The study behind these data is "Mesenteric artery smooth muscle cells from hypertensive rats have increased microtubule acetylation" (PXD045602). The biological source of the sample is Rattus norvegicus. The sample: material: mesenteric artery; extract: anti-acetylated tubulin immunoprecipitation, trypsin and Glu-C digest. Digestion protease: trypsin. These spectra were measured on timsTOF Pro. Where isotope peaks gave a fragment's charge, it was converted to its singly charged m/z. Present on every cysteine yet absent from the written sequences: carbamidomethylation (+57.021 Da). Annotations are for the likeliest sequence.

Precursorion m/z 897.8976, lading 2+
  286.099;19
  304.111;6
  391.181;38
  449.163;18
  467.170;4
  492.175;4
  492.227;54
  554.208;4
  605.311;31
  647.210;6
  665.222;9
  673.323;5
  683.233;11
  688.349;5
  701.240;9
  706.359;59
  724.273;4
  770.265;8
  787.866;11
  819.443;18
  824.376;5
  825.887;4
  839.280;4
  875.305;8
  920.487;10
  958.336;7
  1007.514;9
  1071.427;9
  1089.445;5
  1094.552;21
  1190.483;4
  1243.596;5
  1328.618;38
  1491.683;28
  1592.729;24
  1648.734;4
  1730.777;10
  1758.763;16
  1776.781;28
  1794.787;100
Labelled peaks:
- 391.18: y3
- 492.23: y4
- 605.31: y5
- 706.36: y6
- 819.44: y7
- 920.49: y8
- 1007.51: y9
- 1094.55: y10
- 1328.62: y12
- 1491.68: y13
- 1592.73: y14
- 304.11: b3
- 467.17: b4
- 554.21: b5
- 701.24: b6
- 875.31: b8
- 1089.45: b10
- 1190.48: b11
- 824.38: b15²⁺
- 688.35: y6-H2O
- 787.87: y14-H2O²⁺
- 286.10: b3-H2O
- 449.16: b4-H2O
- 683.23: b6-H2O
- 724.27: b7-CH4SO
- 770.27: b7-H2O
- 958.34: b9-H2O
- 1071.43: b10-H2O
- 1794.79: precursor
Candidate: DSTYSM(+15.99)SSTLTLTKDE (0.99)
Modifications: oxidation on M6; Chemical formula: C73H119N17O33S; Theoretical neutral mass: 1793.7877 Da; Precursor error: -3.9 ppm; Bonds covered: 13 of 15; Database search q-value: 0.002; Observed mass: 1793.781 Da; Specificity: one end was not made by the enzyme; Stretches of unproven order: D1-S2, K14-D15